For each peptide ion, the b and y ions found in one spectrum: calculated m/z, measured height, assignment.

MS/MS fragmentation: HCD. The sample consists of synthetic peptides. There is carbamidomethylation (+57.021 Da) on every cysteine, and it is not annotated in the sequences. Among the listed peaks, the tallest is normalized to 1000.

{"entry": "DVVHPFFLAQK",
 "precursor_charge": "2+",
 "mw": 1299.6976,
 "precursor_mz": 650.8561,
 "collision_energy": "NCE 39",
 "data": [[147.113, 482, "y1+"], [215.103, 905, "b2+"], [275.171, 241, "y2+"], [314.171, 96, "b3+"], [346.208, 555, "y3+"], [425.745, 72, "y7++"], [451.230, 1000, "b4+"], [459.293, 252, "y4+"], [494.274, 104, "y8++"], [593.343, 61, "y10++"], [606.361, 251, "y5+"], [695.351, 509, "b6+"], [753.429, 197, "y6+"], [842.420, 813, "b7+"], [850.482, 950, "y7+"], [955.504, 313, "b8+"], [987.541, 87, "y8+"], [1026.541, 107, "b9+"]]}

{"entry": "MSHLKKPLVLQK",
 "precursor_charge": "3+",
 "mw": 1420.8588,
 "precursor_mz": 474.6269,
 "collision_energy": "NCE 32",
 "data": [[147.113, 417, "y1+"], [219.080, 122, "b2+"], [275.171, 254, "y2+"], [349.234, 877, "y6++"], [356.139, 762, "b3+"], [363.210, 164, "b6++"], [388.255, 437, "y3+"], [411.736, 51, "b7++"], [413.281, 89, "y7++"], [468.278, 106, "b8++"], [469.223, 350, "b4+"], [477.329, 96, "y8++"], [487.324, 618, "y4+"], [517.813, 137, "b9++"], [533.871, 190, "y9++"], [574.355, 173, "b10++"], [597.318, 139, "b5+"], [600.408, 451, "y5+"], [602.400, 330, "y10++"], [638.384, 66, "b11++"], [645.916, 551, "y11++"], [697.461, 1000, "y6+"], [725.413, 146, "b6+"], [825.556, 184, "y7+"], [935.549, 33, "b8+"], [953.651, 162, "y8+"], [1034.618, 17, "b9+"], [1066.735, 94, "y9+"], [1147.702, 21, "b10+"]]}

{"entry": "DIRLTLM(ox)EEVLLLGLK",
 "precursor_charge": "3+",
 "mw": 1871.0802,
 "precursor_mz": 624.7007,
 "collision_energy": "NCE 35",
 "data": [[147.113, 254, "y1+"], [229.118, 87, "b2+"], [260.197, 105, "y2+"], [300.179, 32, "b5++"], [317.218, 499, "y3+"], [356.721, 35, "b6++"], [385.219, 134, "b3+"], [430.239, 228, "b7++"], [430.302, 466, "y4+"], [494.760, 133, "b8++"], [498.303, 99, "b4+"], [543.386, 500, "y5+"], [559.282, 67, "b9++"], [580.833, 29, "y10++"], [599.351, 435, "b5+"], [608.816, 34, "b10++"], [656.471, 785, "y6+"], [712.435, 1000, "b6+"], [744.441, 25, "y13++"], [755.539, 621, "y7+"], [822.492, 52, "y14++"], [859.471, 300, "b7+"], [884.582, 243, "y8+"], [988.513, 208, "b8+"], [1013.624, 301, "y9+"], [1117.556, 196, "b9+"], [1160.660, 30, "y10+"], [1216.624, 68, "b10+"], [1329.708, 22, "b11+"]]}

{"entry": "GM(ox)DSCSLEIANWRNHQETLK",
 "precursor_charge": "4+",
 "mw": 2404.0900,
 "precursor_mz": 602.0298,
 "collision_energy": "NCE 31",
 "data": [[147.113, 121, "y1+"], [205.064, 181, "b2+"], [260.197, 63, "y2+"], [320.091, 80, "b3+"], [361.245, 75, "y3+"], [407.123, 80, "b4+"], [466.241, 47, "y11+++"], [490.287, 68, "y4+"], [503.936, 90, "y12+++"], [513.278, 13, "y8++"], [567.154, 39, "b5+"], [606.318, 91, "y9++"], [618.346, 75, "y5+"], [654.186, 103, "b6+"], [663.339, 315, "y10++"], [666.999, 97, "y16+++"], [696.009, 20, "y17+++"], [698.858, 843, "y11++"], [755.400, 845, "y12++"], [755.405, 845, "y6+"], [819.921, 1000, "y13++"], [869.448, 22, "y7+"], [876.463, 270, "y14++"], [896.312, 35, "b8+"], [919.979, 386, "y15++"], [999.994, 74, "y16++"]]}

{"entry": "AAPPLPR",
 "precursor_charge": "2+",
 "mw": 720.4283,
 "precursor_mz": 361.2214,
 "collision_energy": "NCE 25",
 "data": [[143.081, 43, "b2+"], [175.119, 5, "y1+"], [240.134, 4, "b3+"], [241.658, 90, "y4++"], [272.172, 18, "y2+"], [290.184, 1000, "y5++"], [325.703, 2, "y6++"], [385.256, 21, "y3+"], [482.309, 377, "y4+"], [579.361, 182, "y5+"], [650.398, 1, "y6+"]]}

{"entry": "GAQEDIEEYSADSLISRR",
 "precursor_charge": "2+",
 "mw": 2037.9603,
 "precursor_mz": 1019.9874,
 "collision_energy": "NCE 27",
 "data": [[129.066, 8, "b2+"], [175.119, 200, "y1+"], [257.124, 43, "b3+"], [386.167, 35, "b4+"], [418.252, 17, "y3+"], [501.194, 76, "b5+"], [584.309, 103, "y10++"], [614.278, 91, "b6+"], [648.831, 148, "y11++"], [713.352, 61, "y12++"], [731.452, 829, "y6+"], [743.321, 75, "b7+"], [769.894, 1000, "y13++"], [827.408, 116, "y14++"], [846.479, 35, "y7+"], [872.363, 114, "b8+"], [891.929, 29, "y15++"], [955.958, 25, "y16++"], [1004.548, 24, "y9+"], [1035.427, 92, "b9+"], [1122.459, 36, "b10+"], [1167.612, 83, "y10+"], [1193.496, 19, "b11+"], [1296.654, 42, "y11+"], [1308.523, 170, "b12+"], [1425.697, 29, "y12+"], [1864.856, 50, "b17+"]]}

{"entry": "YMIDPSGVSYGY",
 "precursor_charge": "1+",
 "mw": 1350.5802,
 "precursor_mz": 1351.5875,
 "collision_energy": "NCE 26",
 "data": [[239.103, 9, "y2+"], [295.111, 57, "b2+"], [402.166, 16, "y3+"], [408.195, 24, "b3+"], [489.198, 37, "y4+"], [523.222, 107, "b4+"], [620.275, 34, "b5+"], [645.288, 30, "y6+"], [707.307, 84, "b6+"], [764.328, 111, "b7+"], [829.373, 1000, "y8+"], [863.397, 832, "b8+"], [944.400, 205, "y9+"], [950.429, 236, "b9+"], [1057.484, 78, "y10+"], [1113.492, 273, "b10+"], [1170.514, 151, "b11+"], [1188.524, 14, "y11+"]]}